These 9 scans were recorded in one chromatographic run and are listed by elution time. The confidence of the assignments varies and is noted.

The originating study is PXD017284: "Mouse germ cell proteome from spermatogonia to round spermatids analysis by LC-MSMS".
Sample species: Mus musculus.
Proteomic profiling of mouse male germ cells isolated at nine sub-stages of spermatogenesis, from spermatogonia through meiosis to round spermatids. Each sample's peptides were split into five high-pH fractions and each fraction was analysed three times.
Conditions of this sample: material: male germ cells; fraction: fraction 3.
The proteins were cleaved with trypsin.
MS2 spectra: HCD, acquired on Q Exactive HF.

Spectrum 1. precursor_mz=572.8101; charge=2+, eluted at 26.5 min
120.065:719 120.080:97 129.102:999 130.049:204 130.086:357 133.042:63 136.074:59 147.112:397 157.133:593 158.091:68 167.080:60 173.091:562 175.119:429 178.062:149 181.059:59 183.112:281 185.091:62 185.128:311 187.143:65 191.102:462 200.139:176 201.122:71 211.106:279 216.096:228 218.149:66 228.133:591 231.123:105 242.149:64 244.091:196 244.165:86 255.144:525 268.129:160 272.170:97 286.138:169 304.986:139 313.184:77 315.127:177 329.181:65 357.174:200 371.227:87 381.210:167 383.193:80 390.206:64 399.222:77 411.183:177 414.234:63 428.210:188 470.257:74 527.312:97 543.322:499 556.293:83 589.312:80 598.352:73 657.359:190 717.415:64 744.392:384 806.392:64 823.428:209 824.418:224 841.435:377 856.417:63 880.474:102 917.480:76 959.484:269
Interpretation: LNEAKPSTIAT (prob. 99%)
Chemical formula: C49H85N13O18
Order taken from the database: L1-N2, P6-T8
Fragment matches: y1 120.065 | b2 228.133 | y2-H2O 173.091 | y2 191.102 | b8 841.435 | b2-NH3 211.106 | b8-NH3 824.418 | b8-H2O 823.428 | b3 357.174 | b4 428.210 | b4-NH3 411.183 | internal NEA 315.127 | a2 200.139 | internal PST 286.138 | internal PST-H2O 268.129 | y6 589.312 | internal KPS 313.184 | internal PSTI 399.222 | y9 917.480 | internal PSTIA 470.257 | a3 329.181 | y7 717.415 | internal KPST 414.234

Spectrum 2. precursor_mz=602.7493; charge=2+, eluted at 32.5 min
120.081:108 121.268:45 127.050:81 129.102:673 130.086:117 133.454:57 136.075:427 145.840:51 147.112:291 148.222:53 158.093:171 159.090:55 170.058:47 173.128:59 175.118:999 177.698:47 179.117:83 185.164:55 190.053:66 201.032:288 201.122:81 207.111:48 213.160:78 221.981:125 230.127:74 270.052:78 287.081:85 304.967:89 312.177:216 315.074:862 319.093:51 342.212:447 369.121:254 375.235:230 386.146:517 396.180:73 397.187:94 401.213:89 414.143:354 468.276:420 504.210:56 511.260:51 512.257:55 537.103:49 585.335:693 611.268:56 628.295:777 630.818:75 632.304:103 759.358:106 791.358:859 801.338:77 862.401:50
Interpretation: C[+39.9949]GNVYC[+57.0215]GVHR (prob. 75%); another sequence or form (prob. 25%)
Fragment matches: y1 175.118 | b3 315.074 | y6 791.358 | y5 628.295 | a4 386.146 | immonium Y 136.075 | b4 414.143 | b2 201.032 | y2 312.177 | y1-NH3 158.093 | a3 287.081 | y6++ 396.180 | y5-NH3 611.268

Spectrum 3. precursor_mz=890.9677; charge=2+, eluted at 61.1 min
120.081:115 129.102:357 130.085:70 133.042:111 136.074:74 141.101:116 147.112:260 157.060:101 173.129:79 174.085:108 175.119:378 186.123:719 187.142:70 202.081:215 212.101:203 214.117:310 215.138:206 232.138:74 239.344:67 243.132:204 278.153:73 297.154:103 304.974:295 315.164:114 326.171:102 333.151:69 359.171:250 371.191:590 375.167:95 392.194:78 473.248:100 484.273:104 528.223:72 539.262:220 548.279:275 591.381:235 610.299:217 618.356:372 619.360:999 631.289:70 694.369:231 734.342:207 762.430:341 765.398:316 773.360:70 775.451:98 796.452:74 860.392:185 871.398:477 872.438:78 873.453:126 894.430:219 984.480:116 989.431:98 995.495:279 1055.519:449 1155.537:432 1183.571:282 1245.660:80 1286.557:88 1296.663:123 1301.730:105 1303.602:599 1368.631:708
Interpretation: LEQLLQALHADSQASR isolated at M+1 (prob. 99%)
Chemical formula: C75H126N24O26
Order taken from the database: L1-E2, A10-D11, S12-S15
Fragment matches: b3 371.191 | y8 871.398 | y10 1055.519 | y1 175.119 | y11 1183.571 | y5 548.279 | y7 734.342 | a2 215.138 | b2 243.132 | y12 1296.663 | y9 984.480 | b4 484.273 | b7 796.452

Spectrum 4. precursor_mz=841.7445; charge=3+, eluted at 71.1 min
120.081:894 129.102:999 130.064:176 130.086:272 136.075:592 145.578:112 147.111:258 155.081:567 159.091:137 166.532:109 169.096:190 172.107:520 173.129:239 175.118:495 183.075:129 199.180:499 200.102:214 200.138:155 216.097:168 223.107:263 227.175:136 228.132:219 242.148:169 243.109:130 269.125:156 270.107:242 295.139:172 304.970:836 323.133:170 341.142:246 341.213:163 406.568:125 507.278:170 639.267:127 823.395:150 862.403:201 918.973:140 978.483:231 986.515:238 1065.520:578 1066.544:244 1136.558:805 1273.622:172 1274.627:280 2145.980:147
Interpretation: QASASQLLGETYHASGTELAGFQR isolated at M+1 (prob. 90%)
Chemical formula: C108H168N32O38
Order taken from the database: Q1-A2, S3-L8, G9-Y12, G16-Q23
Fragment matches: immonium F 120.081 | y11 1136.558 | immonium Y 136.075 | y10 1065.520 | a2 172.107 | internal LL-CO 199.180 | y1 175.118 | y12 M+1 1274.627 | b4-NH3 341.142 | b3-NH3 270.107 | y9 978.483 | b2 200.102 | y16++ 862.403 | y12 1273.622 | internal QL 242.148 | internal SQ 216.097 | b3-H2O 269.125 | internal LL 227.175 | b2-NH3 183.075

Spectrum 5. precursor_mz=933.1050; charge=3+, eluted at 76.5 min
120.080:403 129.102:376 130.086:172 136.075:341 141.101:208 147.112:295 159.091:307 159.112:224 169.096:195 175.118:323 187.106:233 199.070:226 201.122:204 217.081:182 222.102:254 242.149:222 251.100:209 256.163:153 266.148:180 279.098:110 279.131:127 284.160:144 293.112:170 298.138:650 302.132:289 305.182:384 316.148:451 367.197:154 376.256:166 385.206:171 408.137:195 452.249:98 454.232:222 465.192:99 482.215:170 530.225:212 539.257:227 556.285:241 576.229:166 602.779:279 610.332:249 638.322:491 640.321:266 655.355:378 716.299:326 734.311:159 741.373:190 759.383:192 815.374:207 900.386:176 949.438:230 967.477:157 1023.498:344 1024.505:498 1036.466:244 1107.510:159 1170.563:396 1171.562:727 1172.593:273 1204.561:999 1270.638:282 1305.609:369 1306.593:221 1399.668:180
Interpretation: DTVMTWVPSVTSSVTPASGC[+57.0215]QDAISAK isolated at M+2 (prob. 90%)
Chemical formula: C118H191N31O43S2
Order taken from the database: D1-T2, M4-W6, V7-V14, G19-I24, S25-A26
Fragment matches: y12 1204.561 | b3-H2O 298.138 | b3 316.148 | y3 305.182 | y1-H2O 129.102 | y13 1305.609 | b6-H2O 716.299 | immonium W 159.091 | y1 147.112 | y12++ 602.779 | y10 1036.466 | y9 949.438 | b2-H2O 199.070 | b5-H2O 530.225 | b7-H2O 815.374 | y2-NH3 201.122 | b2 217.081 | internal VPS-H2O 266.148 | y1-NH3 130.086 | internal PSVT 385.206 | b6 734.311 | y11 1107.510 | internal VPS 284.160

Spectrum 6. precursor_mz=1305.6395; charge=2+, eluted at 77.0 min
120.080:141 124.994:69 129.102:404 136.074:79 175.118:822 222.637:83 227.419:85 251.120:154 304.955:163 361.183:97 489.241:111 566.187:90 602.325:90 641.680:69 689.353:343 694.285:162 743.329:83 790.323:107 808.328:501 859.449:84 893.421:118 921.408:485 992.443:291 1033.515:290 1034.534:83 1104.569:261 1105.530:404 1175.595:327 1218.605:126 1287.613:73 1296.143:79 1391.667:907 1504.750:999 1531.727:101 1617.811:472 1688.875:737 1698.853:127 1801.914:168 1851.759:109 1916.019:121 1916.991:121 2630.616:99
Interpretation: FMDGDKNIAIISEAASSGISLQADR isolated at M+1 (prob. 99%)
Chemical formula: C110H181N31O40S
Order taken from the database: F1-D5, S12-E13, G18-I19, A23-D24
Fragment matches: y15 1504.750 | y14 1391.667 | y1 175.118 | y17 1688.875 | b7 808.328 | b8 921.408 | b10 1105.530 | y6 689.353 | y12 1175.595 | b9 992.443 | y10 1033.515 | y11 1104.569 | b6 694.285 | a2 251.120 | immonium F 120.080 | b11 1218.605 | y19 1916.019 | y4 489.241 | b7-H2O 790.323 | y3 361.183 | b5 566.187 | y5 602.325 | y8 859.449 | p-H2O++ 1296.143 | y13-NH3 1287.613

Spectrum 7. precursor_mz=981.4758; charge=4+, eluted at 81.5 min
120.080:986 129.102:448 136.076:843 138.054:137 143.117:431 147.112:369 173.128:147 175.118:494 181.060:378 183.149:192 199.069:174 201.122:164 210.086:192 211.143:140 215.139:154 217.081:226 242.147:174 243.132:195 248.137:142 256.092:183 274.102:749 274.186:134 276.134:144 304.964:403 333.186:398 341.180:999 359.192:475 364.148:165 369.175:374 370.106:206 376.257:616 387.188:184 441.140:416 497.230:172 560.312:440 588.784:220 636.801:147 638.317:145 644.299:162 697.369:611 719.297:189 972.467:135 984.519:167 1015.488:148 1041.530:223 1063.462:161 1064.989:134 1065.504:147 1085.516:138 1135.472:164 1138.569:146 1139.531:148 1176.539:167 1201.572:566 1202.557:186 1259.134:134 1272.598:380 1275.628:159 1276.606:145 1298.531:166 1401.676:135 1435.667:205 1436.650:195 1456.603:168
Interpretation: ESGIQFSELEGQVLQFHLSNLEYAC[+57.0215]GSSLHQVSAR isolated at M+2 (prob. 80%); ESGIQFSELEGQVLQFHLSN[+0.9840]LEYAC[+57.0215]GSSLHQVSAR isolated at M+1 (prob. 5%); another sequence or form (prob. 15%)
Fragment matches (first sequence): immonium F 120.080 | immonium Y 136.076 | b3 274.102 | y6 697.369 | y11 1201.572 | y1 175.118 | a4 359.192 | y5 560.312 | y3 333.186 | y12 1272.598 | b4-H2O 369.175 | b2 217.081 | y10 1041.530 | y13 1435.667 | internal EL 243.132 | y21++ 1202.557 | b4 387.188 | b3-H2O 256.092 | internal IQ 242.147 | b2-H2O 199.069 | b5-H2O 497.230 | y9 984.519 | internal FSE 364.148 | internal LS 201.122 | b6-H2O 644.299 | internal EL-CO 215.139 | internal LS-CO 173.128 | y12++ 636.801 | internal QF 276.134 | internal QF-CO 248.137 | y22++ 1259.134

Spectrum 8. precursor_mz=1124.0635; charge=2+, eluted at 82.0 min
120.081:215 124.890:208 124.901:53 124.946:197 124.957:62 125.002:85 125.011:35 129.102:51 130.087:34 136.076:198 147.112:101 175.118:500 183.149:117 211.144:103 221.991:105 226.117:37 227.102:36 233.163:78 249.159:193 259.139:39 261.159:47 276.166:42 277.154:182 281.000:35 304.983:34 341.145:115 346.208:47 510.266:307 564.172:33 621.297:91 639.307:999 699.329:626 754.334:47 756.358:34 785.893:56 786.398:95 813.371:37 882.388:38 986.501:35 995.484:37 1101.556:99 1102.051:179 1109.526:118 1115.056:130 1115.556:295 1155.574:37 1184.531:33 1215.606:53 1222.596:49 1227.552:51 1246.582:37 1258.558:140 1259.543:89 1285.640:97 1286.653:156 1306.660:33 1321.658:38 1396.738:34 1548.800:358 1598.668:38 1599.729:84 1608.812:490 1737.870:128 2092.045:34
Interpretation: IYLTADNLVLNLQDESFTR plus a sodium ion in place of a proton (+21.982 Da), site not determined (prob. 90%)
Fragment matches: y5 639.307 | b6 699.329 | y1 175.118 | b14 1608.812 | y13 1548.800 | y4 510.266 | p-NH3++ 1115.556 | immonium F 120.081 | immonium Y 136.076 | a2 249.159 | b2 277.154 | p-H2O++ 1115.056 | b15 1737.870 | y9 1109.526 | y5-H2O 621.297 | y10 1222.596 | y6 754.334 | y2 276.166 | b2-H2O 259.139 | y11 1321.658 | y7 882.388 | y8 995.484 | b7 813.371

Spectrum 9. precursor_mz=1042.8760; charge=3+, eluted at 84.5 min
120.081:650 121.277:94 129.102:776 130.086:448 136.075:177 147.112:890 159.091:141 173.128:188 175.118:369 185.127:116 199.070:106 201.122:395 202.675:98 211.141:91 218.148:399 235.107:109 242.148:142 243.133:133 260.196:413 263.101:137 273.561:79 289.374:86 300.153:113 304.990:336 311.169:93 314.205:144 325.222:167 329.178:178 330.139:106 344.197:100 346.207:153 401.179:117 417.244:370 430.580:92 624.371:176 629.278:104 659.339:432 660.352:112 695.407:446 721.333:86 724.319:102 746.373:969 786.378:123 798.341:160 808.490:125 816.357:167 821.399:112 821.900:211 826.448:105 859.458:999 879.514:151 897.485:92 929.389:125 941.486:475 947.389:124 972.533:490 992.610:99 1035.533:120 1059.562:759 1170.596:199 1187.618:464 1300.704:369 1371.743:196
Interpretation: SLIEDEEMPVKVEAALALQSLISNQAQAK isolated at M+1 (prob. 99%)
Chemical formula: C135H229N35O47S
Order taken from the database: S1-L2, E4-E7, P9-A15, N24-Q25
Fragment matches: y8 859.458 | y7 746.373 | y1 147.112 | y1-H2O 129.102 | y10 1059.562 | y9 972.533 | y11 1187.618 | y1-NH3 130.086 | y6 659.339 | y2 218.148 | b2 201.122 | y4 417.244 | y12 1300.704 | b15++ M+1 821.900 | y11-NH3 1170.596 | y13 1371.743 | a2 173.128 | y3-NH3 329.178 | internal PVKVEA 624.371 | internal PVK 325.222 | b7 816.357 | b7-H2O 798.341 | y3 346.207 | b3 314.205 | internal LQ 242.148 | internal IE 243.133 | b8-H2O 929.389 | b8 947.389 | internal AL 185.127 | internal VEA 300.153 | b15++ 821.399 | internal SNQ 330.139